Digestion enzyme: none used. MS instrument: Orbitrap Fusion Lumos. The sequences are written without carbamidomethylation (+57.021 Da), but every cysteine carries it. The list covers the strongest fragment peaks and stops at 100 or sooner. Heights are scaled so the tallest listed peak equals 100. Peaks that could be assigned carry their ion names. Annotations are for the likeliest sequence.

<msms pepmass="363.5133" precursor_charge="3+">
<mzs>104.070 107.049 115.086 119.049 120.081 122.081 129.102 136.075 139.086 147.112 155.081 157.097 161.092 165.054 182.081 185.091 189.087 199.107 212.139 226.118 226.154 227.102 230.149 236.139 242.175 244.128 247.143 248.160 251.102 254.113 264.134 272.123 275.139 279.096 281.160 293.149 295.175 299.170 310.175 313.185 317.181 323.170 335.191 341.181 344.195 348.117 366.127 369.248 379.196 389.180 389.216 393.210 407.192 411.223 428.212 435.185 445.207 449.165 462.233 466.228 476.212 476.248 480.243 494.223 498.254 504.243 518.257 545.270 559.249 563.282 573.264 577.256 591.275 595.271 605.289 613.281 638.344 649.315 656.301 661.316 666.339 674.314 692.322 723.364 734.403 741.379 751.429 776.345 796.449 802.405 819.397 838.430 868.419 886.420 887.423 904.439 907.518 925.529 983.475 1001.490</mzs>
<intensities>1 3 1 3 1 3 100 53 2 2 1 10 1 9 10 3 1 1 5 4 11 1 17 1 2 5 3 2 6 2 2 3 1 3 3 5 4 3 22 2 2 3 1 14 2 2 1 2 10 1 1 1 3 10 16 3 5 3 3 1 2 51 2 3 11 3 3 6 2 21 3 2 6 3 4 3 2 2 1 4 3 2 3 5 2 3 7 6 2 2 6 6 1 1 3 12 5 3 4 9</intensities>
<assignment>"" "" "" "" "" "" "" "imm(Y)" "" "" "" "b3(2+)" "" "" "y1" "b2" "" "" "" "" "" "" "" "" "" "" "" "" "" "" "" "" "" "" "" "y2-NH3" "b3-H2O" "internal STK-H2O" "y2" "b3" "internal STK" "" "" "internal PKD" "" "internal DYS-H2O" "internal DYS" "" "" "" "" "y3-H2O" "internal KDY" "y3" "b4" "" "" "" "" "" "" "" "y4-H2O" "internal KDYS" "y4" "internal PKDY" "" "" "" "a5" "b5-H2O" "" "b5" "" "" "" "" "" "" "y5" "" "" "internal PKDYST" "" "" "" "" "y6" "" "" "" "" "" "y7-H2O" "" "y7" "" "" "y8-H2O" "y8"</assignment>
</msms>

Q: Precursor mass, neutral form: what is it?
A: From (m/z − 1.00728) × 3 we get 1087.518 Da.

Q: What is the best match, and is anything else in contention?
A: SPKDYSTKY
Confidence in the match: 0.99
Other candidates: none found

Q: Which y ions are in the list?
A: y1, y2, y3, y4, y5, y6, y7 and y8.

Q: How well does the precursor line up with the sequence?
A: Calculated m/z 363.5135 implies an error of -0.5 ppm.

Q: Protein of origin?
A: Thioredoxin-like protein 4A (TXNL4A, P83876, Homo sapiens), residues 132 to 140.

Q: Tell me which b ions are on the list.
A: b2, b3, b4 and b5.